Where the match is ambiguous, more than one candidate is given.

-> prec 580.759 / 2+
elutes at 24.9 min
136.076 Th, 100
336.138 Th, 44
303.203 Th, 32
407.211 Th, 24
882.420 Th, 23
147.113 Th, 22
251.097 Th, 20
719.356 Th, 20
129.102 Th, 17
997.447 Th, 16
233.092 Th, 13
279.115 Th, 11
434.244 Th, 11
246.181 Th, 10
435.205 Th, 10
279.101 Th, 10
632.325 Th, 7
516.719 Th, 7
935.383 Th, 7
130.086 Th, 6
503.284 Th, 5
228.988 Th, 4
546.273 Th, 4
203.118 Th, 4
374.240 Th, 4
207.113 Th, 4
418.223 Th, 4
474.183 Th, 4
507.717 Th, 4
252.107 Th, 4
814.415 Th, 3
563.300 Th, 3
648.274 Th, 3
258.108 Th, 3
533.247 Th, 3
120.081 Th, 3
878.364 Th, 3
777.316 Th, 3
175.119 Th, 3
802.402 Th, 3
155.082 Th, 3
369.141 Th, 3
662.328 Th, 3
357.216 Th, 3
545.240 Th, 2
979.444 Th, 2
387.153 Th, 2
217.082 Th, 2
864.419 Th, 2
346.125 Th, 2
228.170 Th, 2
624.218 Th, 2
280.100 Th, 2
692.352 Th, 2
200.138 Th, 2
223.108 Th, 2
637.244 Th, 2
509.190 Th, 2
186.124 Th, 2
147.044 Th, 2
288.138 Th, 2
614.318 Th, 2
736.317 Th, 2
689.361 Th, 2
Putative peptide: YDYSEEQVK
Confidence: high, 99%
Lower-ranked matches: n/a
Molecular formula: C51H73N11O20 | Observed mass: 1159.503 Da
Ions assigned:
129.10: y1-H2O
130.09: y1-NH3
136.08: imm. Y
147.11: y1
217.08: internal-SE
228.17: y2-H2O
246.18: y2
258.11: internal-EQ
279.10: b2
346.13: internal-SEE
357.22: y3-NH3
369.14: internal-EEQ-H2O
374.24: y3
387.15: internal-EEQ
474.18: internal-SEEQ
503.28: y4
509.19: internal-YSEE
614.32: y5-H2O
632.33: y5
719.36: y6
882.42: y7
979.44: y8-H2O
997.45: y8

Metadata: Protease used: trypsin. Precursors were fragmented using HCD; instrument: Orbitrap Exploris 480.